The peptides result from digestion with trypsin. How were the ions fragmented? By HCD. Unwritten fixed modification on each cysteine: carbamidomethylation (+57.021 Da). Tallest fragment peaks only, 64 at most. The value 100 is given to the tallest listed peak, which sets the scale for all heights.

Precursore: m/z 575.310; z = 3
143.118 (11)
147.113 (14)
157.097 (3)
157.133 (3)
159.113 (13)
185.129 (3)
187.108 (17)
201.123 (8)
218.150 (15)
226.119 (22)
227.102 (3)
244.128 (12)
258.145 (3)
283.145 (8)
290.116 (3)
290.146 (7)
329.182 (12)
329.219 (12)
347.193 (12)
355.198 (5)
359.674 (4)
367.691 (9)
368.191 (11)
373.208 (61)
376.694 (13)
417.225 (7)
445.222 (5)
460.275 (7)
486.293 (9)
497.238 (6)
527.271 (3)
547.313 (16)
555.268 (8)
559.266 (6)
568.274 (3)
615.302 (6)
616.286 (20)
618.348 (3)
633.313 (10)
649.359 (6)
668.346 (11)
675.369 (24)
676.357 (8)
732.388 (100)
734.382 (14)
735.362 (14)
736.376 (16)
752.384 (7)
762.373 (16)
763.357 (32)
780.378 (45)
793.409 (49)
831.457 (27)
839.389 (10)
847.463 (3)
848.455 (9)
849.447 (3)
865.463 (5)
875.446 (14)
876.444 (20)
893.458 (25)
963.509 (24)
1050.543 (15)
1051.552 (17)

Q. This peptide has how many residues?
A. 17 residues long.

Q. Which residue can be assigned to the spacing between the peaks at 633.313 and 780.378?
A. Delta = 147.065; match: phenylalanine (F) (residue mass 147.068).

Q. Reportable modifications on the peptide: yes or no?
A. None.

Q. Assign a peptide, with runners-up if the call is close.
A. QPHVNGFLVGGASLEAK - firm

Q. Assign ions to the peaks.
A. [(147.11, "y1"), (157.10, "VG internal"), (201.12, "y2-NH3"), (218.15, "y2"), (226.12, "b2"), (329.18, "y3-H2O"), (347.19, "y3"), (445.22, "b4-NH3"), (460.28, "y4"), (547.31, "y5"), (559.27, "b5-NH3"), (615.30, "b6-H2O"), (616.29, "b6-NH3"), (618.35, "y6"), (633.31, "b6"), (675.37, "y7"), (732.39, "y8"), (752.38, "a7"), (762.37, "b7-H2O"), (763.36, "b7-NH3"), (780.38, "b7"), (831.46, "y9"), (865.46, "a8"), (875.45, "b8-H2O"), (876.44, "b8-NH3"), (893.46, "b8")]

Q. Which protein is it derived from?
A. Triosephosphate isomerase (tpiA, Q6MP18, Bdellovibrio bacteriovorus), residues 217 to 233.

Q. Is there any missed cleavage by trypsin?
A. Zero.